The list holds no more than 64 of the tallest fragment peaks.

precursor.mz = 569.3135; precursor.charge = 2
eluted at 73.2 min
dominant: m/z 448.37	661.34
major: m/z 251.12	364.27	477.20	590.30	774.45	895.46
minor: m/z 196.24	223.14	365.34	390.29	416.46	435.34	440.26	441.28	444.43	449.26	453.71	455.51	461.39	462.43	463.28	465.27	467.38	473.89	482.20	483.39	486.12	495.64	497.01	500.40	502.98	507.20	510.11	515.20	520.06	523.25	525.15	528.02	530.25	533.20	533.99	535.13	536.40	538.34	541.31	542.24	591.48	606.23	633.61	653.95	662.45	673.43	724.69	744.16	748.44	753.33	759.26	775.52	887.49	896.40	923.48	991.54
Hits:
- SYLIAISGE(cam)K: likely
Precursor neutral mass: 1136.612 Da
Marked peaks:
ion	m/z
a2	223.14
b2	251.12
b3	364.27
b3 isotope	365.34
y3	390.29
y8++	444.43
y4	477.20
b5-H2O	530.25
y5	590.30
y5 isotope	591.48
y6	661.34
y6 isotope	662.45
b7	748.44
y7	774.45
y7 isotope	775.52
y8	887.49
b9	991.54

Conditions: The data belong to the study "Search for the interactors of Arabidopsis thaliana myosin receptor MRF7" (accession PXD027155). Organism(s): Arabidopsis thaliana. The digest was prepared with trypsin. Data were collected with CID fragmentation on LTQ Orbitrap Velos. Fragment tolerance: 0.5 m/z.